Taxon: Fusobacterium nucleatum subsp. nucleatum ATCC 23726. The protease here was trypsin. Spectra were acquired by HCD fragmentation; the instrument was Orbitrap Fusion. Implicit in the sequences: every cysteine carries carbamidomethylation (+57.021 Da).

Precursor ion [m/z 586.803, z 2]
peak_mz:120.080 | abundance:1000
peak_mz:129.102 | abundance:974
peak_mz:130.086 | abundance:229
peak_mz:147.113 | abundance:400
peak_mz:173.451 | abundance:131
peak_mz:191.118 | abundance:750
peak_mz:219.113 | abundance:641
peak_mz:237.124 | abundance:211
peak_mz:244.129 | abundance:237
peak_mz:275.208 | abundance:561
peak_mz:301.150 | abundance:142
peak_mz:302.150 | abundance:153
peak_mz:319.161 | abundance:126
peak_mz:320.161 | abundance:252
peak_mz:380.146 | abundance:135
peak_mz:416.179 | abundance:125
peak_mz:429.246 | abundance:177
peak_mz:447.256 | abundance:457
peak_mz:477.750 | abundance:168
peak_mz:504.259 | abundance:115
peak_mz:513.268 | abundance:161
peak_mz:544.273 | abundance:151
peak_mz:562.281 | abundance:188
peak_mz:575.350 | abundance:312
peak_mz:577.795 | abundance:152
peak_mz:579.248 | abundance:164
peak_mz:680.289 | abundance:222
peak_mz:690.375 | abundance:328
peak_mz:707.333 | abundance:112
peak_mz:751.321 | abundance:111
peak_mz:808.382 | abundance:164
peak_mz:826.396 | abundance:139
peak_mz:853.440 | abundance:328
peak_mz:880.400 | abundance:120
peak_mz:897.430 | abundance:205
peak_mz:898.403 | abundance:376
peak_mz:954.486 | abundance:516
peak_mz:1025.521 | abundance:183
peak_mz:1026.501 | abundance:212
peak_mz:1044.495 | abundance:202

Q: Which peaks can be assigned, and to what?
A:
147.113: y1 +K
275.208: y2 +K
447.256: y4 +GD
575.350: y5 +K
690.375: y6 +N[+0.9840]
853.440: y7 +Y
954.486: y8 +T
477.750: y8++
1025.521: y9 +A
513.268: y9++
219.113: b2 +FA
320.161: b3 +T
898.403: b8
1026.501: b9 +K
129.102: y1-H2O
130.086: y1-NH3
429.246: y4-H2O
504.259: y9-H2O++
302.150: b3-H2O
191.118: a2
577.795: p-H2O++
244.129: internal N[+0.9840]K
301.150: internal N[+0.9840]KG
380.146: internal TYN[+0.9840]
416.179: internal N[+0.9840]KGD
120.080: imm(F)

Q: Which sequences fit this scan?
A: FATYN[+0.9840]KGDKK - 0.99